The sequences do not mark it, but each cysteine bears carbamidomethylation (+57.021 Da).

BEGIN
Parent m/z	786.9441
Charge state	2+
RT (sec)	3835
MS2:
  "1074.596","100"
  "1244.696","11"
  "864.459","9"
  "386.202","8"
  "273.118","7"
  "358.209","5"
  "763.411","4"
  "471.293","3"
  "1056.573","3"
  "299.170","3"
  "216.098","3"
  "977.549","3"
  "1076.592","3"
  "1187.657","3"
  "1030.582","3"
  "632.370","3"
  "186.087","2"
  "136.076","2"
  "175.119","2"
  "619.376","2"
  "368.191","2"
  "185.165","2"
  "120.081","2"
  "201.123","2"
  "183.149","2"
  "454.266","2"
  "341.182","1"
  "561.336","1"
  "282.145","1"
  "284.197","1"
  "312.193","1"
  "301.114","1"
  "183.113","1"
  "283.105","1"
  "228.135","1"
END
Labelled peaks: y1 +R 175.119, y5 561.336, y6 +A 632.370, y7 +M 763.411, y8 +T 864.459, y9 +L 977.549, y10 +P 1074.596, y12 +GL 1244.696, b2 +IS 201.123, b4 +QG 386.202, y10-H2O 1056.573, b2-H2O 183.113, b4-H2O 368.191, a4 358.209, internal QG 186.087, internal SQ 216.098, internal SQG 273.118, internal QGL 299.170, internal PLT 312.193
Peptide call: ISQGLPLTMATTALR [0.99]
PTMs: none
Formula: C68H121N19O21S
Calculated mass: 1571.8705 Da
Share of listed intensity explained: 85%
Precursor neutral mass: 1571.874 Da

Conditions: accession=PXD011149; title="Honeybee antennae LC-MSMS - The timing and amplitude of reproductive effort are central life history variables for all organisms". The biological material was derived from Apis mellifera. Proteins were digested with trypsin. The mass spectrometer was Q Exactive.